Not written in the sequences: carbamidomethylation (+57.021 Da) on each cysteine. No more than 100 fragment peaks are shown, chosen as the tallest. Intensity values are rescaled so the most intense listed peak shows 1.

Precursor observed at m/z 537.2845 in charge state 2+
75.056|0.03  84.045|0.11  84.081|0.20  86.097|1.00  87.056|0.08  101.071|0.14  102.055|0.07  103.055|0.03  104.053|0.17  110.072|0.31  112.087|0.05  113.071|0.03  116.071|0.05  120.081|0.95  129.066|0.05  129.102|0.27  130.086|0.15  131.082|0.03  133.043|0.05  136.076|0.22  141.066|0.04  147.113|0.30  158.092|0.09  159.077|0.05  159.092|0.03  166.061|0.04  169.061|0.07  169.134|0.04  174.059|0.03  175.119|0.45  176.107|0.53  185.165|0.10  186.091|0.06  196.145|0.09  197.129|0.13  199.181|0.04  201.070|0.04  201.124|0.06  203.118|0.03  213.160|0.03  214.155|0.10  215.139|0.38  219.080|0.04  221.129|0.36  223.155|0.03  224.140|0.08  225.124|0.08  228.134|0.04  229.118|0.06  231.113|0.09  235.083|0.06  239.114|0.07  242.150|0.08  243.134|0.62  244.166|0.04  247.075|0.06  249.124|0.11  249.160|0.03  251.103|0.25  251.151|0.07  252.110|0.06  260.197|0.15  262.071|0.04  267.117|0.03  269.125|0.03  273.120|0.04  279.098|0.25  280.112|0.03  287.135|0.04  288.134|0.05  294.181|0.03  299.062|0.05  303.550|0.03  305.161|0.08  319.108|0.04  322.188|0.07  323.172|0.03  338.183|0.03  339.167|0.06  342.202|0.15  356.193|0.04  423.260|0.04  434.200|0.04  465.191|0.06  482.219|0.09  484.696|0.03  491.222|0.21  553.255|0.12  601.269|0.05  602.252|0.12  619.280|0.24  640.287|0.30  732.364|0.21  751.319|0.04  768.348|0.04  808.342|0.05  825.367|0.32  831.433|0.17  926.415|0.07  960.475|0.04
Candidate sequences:
1. IEVIQGGSDR (secure)
PTMs: none
Calculated mass: 1072.5513 Da
Precursor mass error: +2.9 ppm
Explained intensity: 34%
Bond coverage: 7 of 9
Protein's organism: Staphylococcus aureus
Residues the ladder does not order: G7-D9
What each peak is:
  84.05 imm. E-H2O
  86.10 imm. L/I
  101.07 imm. Q
  102.06 imm. E
  112.09 imm. R-NH3
  158.09 y1-NH3
  175.12 y1
  215.14 a2
  225.12 b2-H2O
  243.13 b2
  273.12 y2-NH3
  342.20 b3
  356.19 internal IQGG
  434.20 y4
  491.22 y5
  601.27 y6-H2O
  602.25 y6-NH3
  619.28 y6
  732.36 y7
  831.43 y8
  960.48 y9
Probable co-eluting peptide: FTGQSACFR (2+, m/z 537.25): b2 249.12, y2 322.19, y3 482.22, y4 553.26, y5 640.29, y6 768.35, y7 825.37, y8 926.42

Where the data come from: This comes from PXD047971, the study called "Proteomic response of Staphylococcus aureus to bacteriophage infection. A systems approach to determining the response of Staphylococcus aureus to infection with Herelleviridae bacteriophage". The sample material stems from Staphylococcus aureus. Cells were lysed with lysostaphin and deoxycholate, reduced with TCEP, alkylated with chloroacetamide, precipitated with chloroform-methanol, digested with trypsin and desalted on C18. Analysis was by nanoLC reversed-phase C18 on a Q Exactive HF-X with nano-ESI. The sample: strain: SA191REV (sequence type 239); material: cells; medium: LB. Digest: trypsin.